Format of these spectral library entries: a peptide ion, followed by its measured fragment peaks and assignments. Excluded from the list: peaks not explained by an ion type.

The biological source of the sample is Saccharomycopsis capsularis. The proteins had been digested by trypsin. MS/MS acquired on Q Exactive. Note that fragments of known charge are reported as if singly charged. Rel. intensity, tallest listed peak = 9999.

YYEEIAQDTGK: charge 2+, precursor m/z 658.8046
```
136.075; 9999 immonium Y
299.138; 6166 a2
619.302; 1839 y6
990.474; 1240 y9
327.132; 1114 b2
305.180; 1029 y3
259.092; 894 internal-EE
732.381; 792 y7
420.206; 748 y4
293.113; 669 internal-YE
204.134; 604 y2
147.113; 532 y1
129.102; 515 y1-H2O
531.237; 464 y5-NH3
265.117; 422 internal-YE-CO
200.101; 375 internal-AQ
422.155; 335 internal-YEE
243.134; 325 internal-EI
548.265; 243 y5
102.055; 223 immonium E
314.171; 213 internal-EIA
296.158; 205 internal-EIA-H2O
```
Est. probability: 0.99

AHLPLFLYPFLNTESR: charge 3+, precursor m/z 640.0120
```
136.075; 9999 immonium Y
963.484; 7377 y8
120.080; 4834 immonium F
679.391; 2700 b6
322.185; 2676 b3
719.365; 2248 y6
866.437; 1896 y7
245.127; 1867 y2-NH3
606.279; 1770 y5
792.470; 1576 b7
209.102; 1379 b2
358.212; 1074 internal-PLF
262.151; 1062 y2
110.071; 887 immonium H
175.119; 723 y1
955.522; 455 b8
102.055; 433 immonium E
211.144; 388 internal-LP
158.092; 289 y1-NH3
183.149; 280 internal-LP-CO
```
Est. probability: 0.99

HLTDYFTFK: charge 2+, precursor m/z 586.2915
```
120.081; 9999 immonium F
110.071; 7079 immonium H
251.149; 4428 b2
136.075; 4216 immonium Y
223.155; 4074 a2
129.102; 3552 y1-H2O
147.112; 3271 y1
130.086; 2406 y1-NH3
294.181; 1247 y2
921.424; 1145 y7
705.350; 809 y5
630.286; 617 b5
215.139; 517 internal-LT
249.122; 492 internal-FT
395.226; 479 y3
352.195; 462 b3
197.128; 456 internal-LT-H2O
467.225; 416 b4
860.378; 412 b7-H2O
380.145; 370 internal-TDY
602.288; 332 a5
542.297; 325 y4
217.081; 298 internal-TD
1034.508; 263 y8
777.352; 238 b6
```
Est. probability: 0.99

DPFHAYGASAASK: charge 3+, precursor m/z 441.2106
```
136.076; 9999 immonium Y
234.144; 6028 y2
129.102; 5267 y1-H2O
110.071; 4724 immonium H
147.112; 4315 y1
463.251; 3914 y5
305.182; 3383 y3
591.306; 2943 y7
130.086; 2728 y1-NH3
185.091; 2700 a2
376.215; 2014 y4
120.081; 1568 immonium F
216.134; 1555 y2-H2O
382.188; 1409 internal-PFH
497.210; 1246 b4
356.171; 984 internal-FHA
568.245; 665 b5
788.321; 600 b7
481.735; 561 y10++
825.399; 557 y9
249.110; 410 b4++
```
Est. probability: 0.99